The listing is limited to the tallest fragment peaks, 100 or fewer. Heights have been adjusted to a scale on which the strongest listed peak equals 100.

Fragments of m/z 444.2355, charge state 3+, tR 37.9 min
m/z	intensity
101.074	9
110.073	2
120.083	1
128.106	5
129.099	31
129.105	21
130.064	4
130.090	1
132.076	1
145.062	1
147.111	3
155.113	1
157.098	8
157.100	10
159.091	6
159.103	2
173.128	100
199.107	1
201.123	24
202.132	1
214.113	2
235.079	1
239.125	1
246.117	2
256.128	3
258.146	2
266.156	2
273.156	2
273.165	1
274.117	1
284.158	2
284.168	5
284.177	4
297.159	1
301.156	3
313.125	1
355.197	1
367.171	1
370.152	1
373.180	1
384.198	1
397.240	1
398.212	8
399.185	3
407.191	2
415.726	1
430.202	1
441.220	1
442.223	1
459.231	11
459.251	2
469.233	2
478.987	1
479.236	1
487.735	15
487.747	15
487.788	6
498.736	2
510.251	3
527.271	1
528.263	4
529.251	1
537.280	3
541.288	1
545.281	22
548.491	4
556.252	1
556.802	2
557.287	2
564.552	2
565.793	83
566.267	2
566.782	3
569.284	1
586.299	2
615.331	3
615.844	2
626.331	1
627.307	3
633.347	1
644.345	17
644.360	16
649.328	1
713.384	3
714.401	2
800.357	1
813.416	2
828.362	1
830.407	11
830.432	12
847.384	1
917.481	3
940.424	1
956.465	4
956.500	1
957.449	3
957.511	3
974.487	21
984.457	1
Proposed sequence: TVGVGSWVFNHK
Match confidence: 99%
Alternatives: nothing close
PTMs: none
Theoretical neutral mass: 1329.6830 Da
Matched intensity: 66%
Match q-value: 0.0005
Stretches of unproven order: none
What each peak is: H immonium 110.07, F immonium 120.08, y1-H2O 129.11, y1-NH3 130.09, internal GS 145.06, y1 147.11, internal VG 157.10, W immonium 159.09, a2 173.13, b2 201.12, b3 258.15, internal SW 274.12, y2 284.17, internal GVGS 301.16, y3 398.21, y6-NH3++ 407.19, y6++ 415.73, y7++ 459.23, y8-NH3++ 479.24, y8++ 487.75, y4-H2O 527.27, y4-NH3 528.26, y9++ 537.28, y4 545.28, y10-H2O++ 556.80, y10-NH3++ 557.29, y10++ 565.79, y11++ 615.33, y5-NH3 627.31, y5 644.35, y6-NH3 813.42, y6 830.43, y7 917.48, y8-H2O 956.47, y8-NH3 957.45, y8 974.49

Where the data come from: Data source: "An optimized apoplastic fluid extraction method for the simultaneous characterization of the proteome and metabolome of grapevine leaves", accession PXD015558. Source organism: Vitis vinifera. Conditions of this sample: material: leaf apoplastic fluid; extract: apoplastic proteins, methanol/ammonium acetate precipitated, in-gel trypsin digest. Proteins were cut into peptides with trypsin. MS instrument: TripleTOF 6600.